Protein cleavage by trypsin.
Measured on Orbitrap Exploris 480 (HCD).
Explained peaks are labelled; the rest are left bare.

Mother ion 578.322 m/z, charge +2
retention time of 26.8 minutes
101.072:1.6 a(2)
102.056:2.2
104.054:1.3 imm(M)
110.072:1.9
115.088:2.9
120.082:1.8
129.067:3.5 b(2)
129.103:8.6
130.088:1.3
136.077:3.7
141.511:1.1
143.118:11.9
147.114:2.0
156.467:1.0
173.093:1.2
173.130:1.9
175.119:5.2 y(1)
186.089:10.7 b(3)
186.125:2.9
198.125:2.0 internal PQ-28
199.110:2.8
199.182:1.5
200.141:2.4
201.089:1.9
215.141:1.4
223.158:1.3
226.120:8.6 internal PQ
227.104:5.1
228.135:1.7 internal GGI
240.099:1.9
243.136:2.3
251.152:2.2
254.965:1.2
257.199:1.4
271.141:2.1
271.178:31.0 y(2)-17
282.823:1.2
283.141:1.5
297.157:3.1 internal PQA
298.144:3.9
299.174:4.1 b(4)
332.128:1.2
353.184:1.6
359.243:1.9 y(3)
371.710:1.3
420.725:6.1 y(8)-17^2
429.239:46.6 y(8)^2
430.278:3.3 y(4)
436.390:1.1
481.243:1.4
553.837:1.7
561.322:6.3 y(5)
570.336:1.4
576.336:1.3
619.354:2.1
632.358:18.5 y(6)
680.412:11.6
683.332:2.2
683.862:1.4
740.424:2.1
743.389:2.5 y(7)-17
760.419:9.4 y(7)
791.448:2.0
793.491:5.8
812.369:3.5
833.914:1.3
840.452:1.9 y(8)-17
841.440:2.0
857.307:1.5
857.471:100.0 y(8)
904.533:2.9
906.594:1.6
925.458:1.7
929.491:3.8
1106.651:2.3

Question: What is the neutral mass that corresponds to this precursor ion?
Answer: The value is 1154.629 Da, the product of (m/z − 1.00728) and 2.

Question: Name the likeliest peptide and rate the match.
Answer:
* AGGIPQAMAALR, 99%

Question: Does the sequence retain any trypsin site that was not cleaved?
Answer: It has none.